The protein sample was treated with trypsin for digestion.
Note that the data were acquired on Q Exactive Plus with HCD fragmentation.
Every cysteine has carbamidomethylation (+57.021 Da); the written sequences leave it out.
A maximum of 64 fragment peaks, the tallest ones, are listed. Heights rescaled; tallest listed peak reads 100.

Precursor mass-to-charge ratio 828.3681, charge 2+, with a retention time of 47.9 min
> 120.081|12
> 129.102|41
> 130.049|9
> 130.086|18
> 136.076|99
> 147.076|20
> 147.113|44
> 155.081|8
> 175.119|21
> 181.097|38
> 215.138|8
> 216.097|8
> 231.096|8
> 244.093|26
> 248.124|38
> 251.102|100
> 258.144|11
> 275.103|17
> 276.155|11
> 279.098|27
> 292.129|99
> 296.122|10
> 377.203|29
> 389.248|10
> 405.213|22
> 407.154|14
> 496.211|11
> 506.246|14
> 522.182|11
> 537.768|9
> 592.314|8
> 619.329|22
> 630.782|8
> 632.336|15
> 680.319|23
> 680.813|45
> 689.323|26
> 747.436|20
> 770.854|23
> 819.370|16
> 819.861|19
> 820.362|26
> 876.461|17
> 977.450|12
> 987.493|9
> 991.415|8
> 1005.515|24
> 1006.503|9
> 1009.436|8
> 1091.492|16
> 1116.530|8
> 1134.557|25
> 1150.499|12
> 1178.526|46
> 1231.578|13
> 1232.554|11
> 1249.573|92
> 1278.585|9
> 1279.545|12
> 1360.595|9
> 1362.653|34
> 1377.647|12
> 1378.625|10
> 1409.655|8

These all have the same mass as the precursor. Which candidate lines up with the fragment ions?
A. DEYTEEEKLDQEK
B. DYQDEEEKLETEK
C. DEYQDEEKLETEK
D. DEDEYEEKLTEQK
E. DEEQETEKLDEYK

Answer: B

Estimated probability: 99%
Fragment matches: y1-18 at 129.10, y1-17 at 130.09, imm(Y) at 136.08, y1 at 147.11, int. QD-28 at 216.10, int. ET at 231.10, int. QD at 244.09, a2 at 251.10, y2-18 at 258.14, y2 at 276.16, b2 at 279.10, int. YQ at 292.13, y3 at 377.20, b3 at 407.15, y4 at 506.25, b4 at 522.18, y5 at 619.33, y11-18^2 at 680.32, y11-17^2 at 680.81, y11^2 at 689.32, y6 at 747.44, y12^2 at 770.85, prec-18^2 at 819.37, prec-17^2 at 819.86, prec-17^2 13C at 820.36, y7 at 876.46, y8-18 at 987.49, y8 at 1005.52, y9-18 at 1116.53, y9 at 1134.56, b9 at 1150.50, y10-18 at 1231.58, y10-17 at 1232.55, y10 at 1249.57, b10 at 1279.55, y11-17 at 1360.60, y11 at 1377.65